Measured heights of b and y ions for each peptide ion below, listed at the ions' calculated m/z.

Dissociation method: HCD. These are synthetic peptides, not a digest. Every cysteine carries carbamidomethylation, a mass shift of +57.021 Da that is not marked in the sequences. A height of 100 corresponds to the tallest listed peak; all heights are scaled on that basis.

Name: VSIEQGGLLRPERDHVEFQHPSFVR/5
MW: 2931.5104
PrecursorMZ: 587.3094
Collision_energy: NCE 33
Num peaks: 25
175.12 12 y1
187.11 27 b2
274.19 2 y2
300.19 1 b3
303.17 52 y5 2+
371.70 11 y6 2+
421.26 7 y3
429.23 1 b4
508.29 19 y4
551.95 2 y13 3+
573.79 1 y9 2+
605.34 100 y5
623.32 4 y10 2+
671.34 2 b7
679.35 2 y16 3+
688.36 3 b18 3+
691.85 4 y11 2+
742.40 9 y6
773.74 2 y19 3+
792.75 18 y20 3+
827.42 1 y13 2+
835.44 21 y21 3+
870.46 2 y7
878.45 36 y22 3+
1382.70 2 y11

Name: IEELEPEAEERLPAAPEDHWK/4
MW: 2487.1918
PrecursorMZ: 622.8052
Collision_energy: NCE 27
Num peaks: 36
147.11 3 y1
243.13 56 b2
333.19 3 y2
372.18 27 b3
406.19 37 y6 2+
441.71 5 y7 2+
470.25 5 y3
485.26 7 b4
525.75 8 y9 2+
550.27 2 y14 3+
585.28 4 y4
614.30 17 b5
625.64 100 y16 3+
660.35 2 y11 2+
663.31 11 b11 2+
668.65 2 y17 3+
706.35 4 y18 3+
711.36 2 b6
714.32 5 y5
719.86 4 b12 2+
724.87 8 y12 2+
749.36 4 y19 3+
789.39 11 y13 2+
792.38 2 y20 3+
803.90 5 b14 2+
811.37 27 y6
824.91 22 y14 2+
839.42 4 b15 2+
840.40 2 b7
882.41 4 y7
889.43 10 y15 2+
937.96 70 y16 2+
953.45 3 y8
1002.48 8 y17 2+
1050.50 5 y9
1059.02 3 y18 2+

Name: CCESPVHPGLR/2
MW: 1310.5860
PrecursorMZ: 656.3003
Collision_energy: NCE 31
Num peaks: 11
175.12 25 y1
321.07 48 b2
388.23 9 y7 2+
442.28 100 y4
450.11 16 b3
537.14 14 b4
579.34 38 y5
775.46 86 y7
862.49 56 y8
870.32 14 b7
991.53 48 y9

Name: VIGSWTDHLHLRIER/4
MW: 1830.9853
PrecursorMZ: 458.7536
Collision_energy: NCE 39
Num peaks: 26
175.12 36 y1
213.16 8 b2
270.18 4 b3
287.18 1 y4 2+
304.16 3 y2
343.72 3 y5 2+
357.21 1 b4
358.55 4 y8 3+
396.89 1 y9 3+
412.25 12 y6 2+
417.25 7 y3
430.57 3 y10 3+
468.79 15 y7 2+
492.60 2 y11 3+
537.32 100 y8 2+
540.62 1 y13 3+
573.35 2 y4
594.83 21 y9 2+
645.36 51 y10 2+
686.43 2 y5
708.38 2 b12 2+
738.40 12 y11 2+
781.91 2 y12 2+
810.42 9 y13 2+
823.49 5 y6
936.57 1 y7

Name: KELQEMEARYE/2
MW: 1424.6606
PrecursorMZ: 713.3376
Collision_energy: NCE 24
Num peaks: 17
258.14 20 b2
311.12 9 y2
371.23 27 b3
467.22 7 y3
538.26 57 y4
558.28 49 b9 2+
584.77 10 y9 2+
628.33 20 b5
639.81 57 b10 2+
667.30 22 y5
759.37 10 b6
798.35 42 y6
888.41 22 b7
927.39 59 y7
1055.45 55 y8
1168.53 100 y9
1297.57 46 y10

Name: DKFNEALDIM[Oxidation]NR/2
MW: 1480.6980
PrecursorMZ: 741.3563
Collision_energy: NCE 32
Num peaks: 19
175.12 17 y1
244.13 88 b2
289.16 13 y2
391.20 71 b3
436.20 23 y3
505.24 10 b4
549.28 70 y4
634.28 20 b5
664.31 69 y5
683.84 21 y11 2+
705.32 13 b6
777.39 73 y6
818.40 11 b7
848.43 100 y7
933.43 15 b8
977.47 49 y8
1046.52 4 b9
1091.52 86 y9
1238.58 73 y10

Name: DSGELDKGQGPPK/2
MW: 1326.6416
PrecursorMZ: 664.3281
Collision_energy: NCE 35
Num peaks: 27
147.11 9 y1
203.07 26 b2
244.17 61 y2
260.09 17 b3
341.22 68 y3
389.13 67 b4
398.24 67 y4
413.72 5 y8 2+
470.27 36 y9 2+
494.22 4 b10 2+
502.21 14 b5
526.30 16 y5
534.79 11 y10 2+
563.30 65 y11 2+
583.32 66 y6
591.28 5 b12 2+
606.81 100 y12 2+
617.24 14 b6
711.41 57 y7
802.36 9 b8
826.44 94 y8
930.42 17 b9
939.53 69 y9
987.44 36 b10
1068.57 5 y10
1084.49 5 b11
1125.59 20 y11

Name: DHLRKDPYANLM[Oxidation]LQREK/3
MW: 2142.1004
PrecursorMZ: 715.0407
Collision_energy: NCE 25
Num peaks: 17
147.11 23 y1
253.09 10 b2
383.20 16 b6 2+
467.26 13 y7 2+
513.26 17 b8 2+
524.28 17 y8 2+
548.78 18 b9 2+
560.32 20 y4
605.80 27 b10 2+
662.34 28 b11 2+
673.40 14 y5
689.86 100 y11 2+
735.86 16 b12 2+
765.40 64 b6
820.43 25 y6
934.48 16 b15 2+
999.00 15 b16 2+

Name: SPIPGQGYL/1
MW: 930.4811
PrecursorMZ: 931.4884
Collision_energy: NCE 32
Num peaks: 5
185.09 7 b2
298.18 4 b3
480.25 4 y4
580.31 3 b6
634.32 100 y6

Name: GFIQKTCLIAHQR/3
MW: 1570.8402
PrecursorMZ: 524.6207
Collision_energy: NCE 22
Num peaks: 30
175.12 3 y1
205.10 25 b2
220.62 7 y3 2+
256.14 12 y4 2+
303.18 8 y2
312.68 13 y5 2+
318.18 16 b3
369.22 4 y6 2+
418.21 6 b7 2+
440.24 33 y3
446.24 5 b4
449.24 6 y7 2+
474.75 15 b8 2+
499.76 19 y8 2+
511.27 73 y4
531.29 10 b9 2+
563.81 45 y9 2+
566.81 4 b10 2+
574.33 2 b5
624.36 28 y5
627.84 93 y10 2+
635.34 6 b11 2+
675.38 2 b6
684.38 100 y11 2+
699.37 3 b12 2+
835.41 11 b7
897.47 1 y7
948.50 19 b8
998.52 2 y8
1061.58 2 b9

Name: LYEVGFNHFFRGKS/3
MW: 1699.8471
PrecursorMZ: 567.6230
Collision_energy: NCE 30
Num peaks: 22
106.05 1 y1
234.14 1 y2
277.15 32 b2
291.17 3 y3
406.20 12 b3
439.74 5 y7 2+
447.27 4 y4
480.73 1 b8 2+
496.76 6 y8 2+
562.29 1 b5
570.29 6 y9 2+
594.34 9 y5
598.80 51 y10 2+
648.34 53 y11 2+
712.86 100 y12 2+
741.40 12 y6
794.39 50 y13 2+
878.46 7 y7
992.51 6 y8
1139.57 1 y9
1196.60 5 y10
1295.66 1 y11

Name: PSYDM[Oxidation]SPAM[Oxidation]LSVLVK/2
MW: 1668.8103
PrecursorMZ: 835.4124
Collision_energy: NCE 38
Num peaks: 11
147.11 100 y1
185.09 91 b2
246.18 47 y2
359.27 26 y3
463.18 49 b4
545.37 28 y5
697.25 17 b6
865.34 44 b8
973.58 23 y9
1012.38 19 b9
1060.61 18 y10

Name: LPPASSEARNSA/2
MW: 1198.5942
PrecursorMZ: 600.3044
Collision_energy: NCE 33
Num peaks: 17
177.09 1 y2
211.14 15 b2
291.13 1 y3
308.20 1 b3
379.23 1 b4
447.23 1 y4
466.27 1 b5
495.24 17 y10 2+
518.27 4 y5
543.76 100 y11 2+
555.78 1 b11 2+
647.31 1 y6
734.34 3 y7
821.37 9 y8
892.41 7 y9
989.46 67 y10
1086.52 2 y11

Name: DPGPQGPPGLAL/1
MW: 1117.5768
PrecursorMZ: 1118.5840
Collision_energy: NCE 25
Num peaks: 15
367.16 2 b4
470.30 3 y5
495.22 14 b5
552.24 17 b6
567.35 100 y6
624.37 43 y7
649.29 18 b7
746.35 3 b8
752.43 2 y8
803.37 9 b9
849.48 27 y9
906.50 87 y10
916.45 56 b10
987.49 41 b11
1003.56 17 y11